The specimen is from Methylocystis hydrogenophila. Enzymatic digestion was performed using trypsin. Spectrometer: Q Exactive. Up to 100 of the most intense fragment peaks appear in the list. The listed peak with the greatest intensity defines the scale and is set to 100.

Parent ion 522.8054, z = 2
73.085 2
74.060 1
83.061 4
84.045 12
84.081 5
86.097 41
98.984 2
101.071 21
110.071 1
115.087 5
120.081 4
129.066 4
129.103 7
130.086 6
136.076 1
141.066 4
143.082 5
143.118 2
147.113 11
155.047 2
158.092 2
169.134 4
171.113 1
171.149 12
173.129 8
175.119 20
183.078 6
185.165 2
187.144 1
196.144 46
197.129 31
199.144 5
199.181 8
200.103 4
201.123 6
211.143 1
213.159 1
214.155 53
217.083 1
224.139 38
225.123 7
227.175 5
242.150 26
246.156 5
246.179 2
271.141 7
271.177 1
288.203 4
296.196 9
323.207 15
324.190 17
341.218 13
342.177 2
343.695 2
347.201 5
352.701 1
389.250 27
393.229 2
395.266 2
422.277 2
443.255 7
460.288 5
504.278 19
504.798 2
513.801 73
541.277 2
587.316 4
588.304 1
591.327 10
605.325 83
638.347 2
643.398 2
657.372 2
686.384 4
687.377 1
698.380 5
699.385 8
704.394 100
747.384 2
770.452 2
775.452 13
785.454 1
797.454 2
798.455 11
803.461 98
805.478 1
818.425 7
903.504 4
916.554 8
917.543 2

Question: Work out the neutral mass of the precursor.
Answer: The neutral mass is 1043.596 Da, from (m/z − 1.00728) × 2.

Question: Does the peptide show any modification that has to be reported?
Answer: No, there is none to report.

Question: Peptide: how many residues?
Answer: It has 9 residues.

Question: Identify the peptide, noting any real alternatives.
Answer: QLVVTDTIR (0.99)

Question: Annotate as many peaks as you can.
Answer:
- 74.06: immonium T
- 84.05: immonium Q-NH3
- 86.10: immonium L/I
- 101.07: a1
- 158.09: y1-NH3
- 171.15: internal VV-CO
- 173.13: internal VT-CO
- 175.12: y1
- 185.17: internal LV-CO
- 199.14: internal VV
- 201.12: internal VT
- 213.16: internal LV
- 214.16: a2
- 217.08: internal TD
- 224.14: b2-H2O
- 225.12: b2-NH3
- 242.15: b2
- 271.18: y2-NH3
- 288.20: y2
- 323.21: b3-H2O
- 324.19: b3-NH3
- 341.22: b3
- 343.70: y6-H2O(2+)
- 352.70: y6(2+)
- 389.25: y3
- 393.23: y7-H2O(2+)
- 422.28: b4-H2O
- 504.28: y4
- 513.80: precursor-H2O(2+)
- 587.32: y5-H2O
- 588.30: y5-NH3
- 605.33: y5
- 638.35: b6-H2O
- 686.38: y6-H2O
- 704.39: y6
- 785.45: y7-H2O
- 803.46: y7
- 916.55: y8
Likely interfering peptide: AAQALMLATR, 2+, precursor 523.29. Ions: b2 143.08, b3 271.14, b4 342.18, y3 347.20, y4 460.29, y5 591.33, b7 699.39, y7 775.45, y8 903.50